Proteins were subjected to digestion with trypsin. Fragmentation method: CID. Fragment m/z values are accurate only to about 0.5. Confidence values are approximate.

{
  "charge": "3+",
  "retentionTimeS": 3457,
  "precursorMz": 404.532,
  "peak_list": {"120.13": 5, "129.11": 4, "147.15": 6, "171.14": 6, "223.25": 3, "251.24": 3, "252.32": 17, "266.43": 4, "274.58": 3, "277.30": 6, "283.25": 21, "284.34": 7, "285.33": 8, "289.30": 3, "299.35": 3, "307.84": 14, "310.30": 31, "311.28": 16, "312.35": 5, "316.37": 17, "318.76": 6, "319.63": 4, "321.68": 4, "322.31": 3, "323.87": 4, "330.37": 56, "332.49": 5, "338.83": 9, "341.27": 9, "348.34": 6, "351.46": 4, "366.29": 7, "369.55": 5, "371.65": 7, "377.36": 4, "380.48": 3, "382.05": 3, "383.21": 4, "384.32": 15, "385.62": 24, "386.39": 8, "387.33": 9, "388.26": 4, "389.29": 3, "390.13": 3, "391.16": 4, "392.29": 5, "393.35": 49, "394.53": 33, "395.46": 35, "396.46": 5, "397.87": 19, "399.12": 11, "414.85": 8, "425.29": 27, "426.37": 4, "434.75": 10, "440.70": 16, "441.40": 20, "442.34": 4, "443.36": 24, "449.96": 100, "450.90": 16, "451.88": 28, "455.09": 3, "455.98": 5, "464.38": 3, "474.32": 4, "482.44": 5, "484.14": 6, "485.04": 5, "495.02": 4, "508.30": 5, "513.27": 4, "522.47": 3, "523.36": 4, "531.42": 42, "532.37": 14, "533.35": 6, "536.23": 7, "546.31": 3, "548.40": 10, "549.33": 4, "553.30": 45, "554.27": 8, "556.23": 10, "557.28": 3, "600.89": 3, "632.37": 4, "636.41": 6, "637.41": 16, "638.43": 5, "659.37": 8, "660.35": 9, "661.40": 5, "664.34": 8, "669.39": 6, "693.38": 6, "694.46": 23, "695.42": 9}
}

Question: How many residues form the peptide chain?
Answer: 9 residues in total.

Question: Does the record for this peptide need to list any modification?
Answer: No, none to report.

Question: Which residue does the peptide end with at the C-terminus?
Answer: The residue is lysine (K).

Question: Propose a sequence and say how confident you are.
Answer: FHVFQQDYK 0.99

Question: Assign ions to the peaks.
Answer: y2 at 310.30; b5(2+) at 330.37; y5(2+) at 341.27; b3 at 384.32; y3 at 425.29; y3 13C at 426.37; b7(2+) at 451.88; b4 at 531.42; b4 13C at 532.37; y4 at 553.30; y4 13C at 554.27; b5 at 659.37

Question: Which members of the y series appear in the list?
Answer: y2, y3, y4 and y5.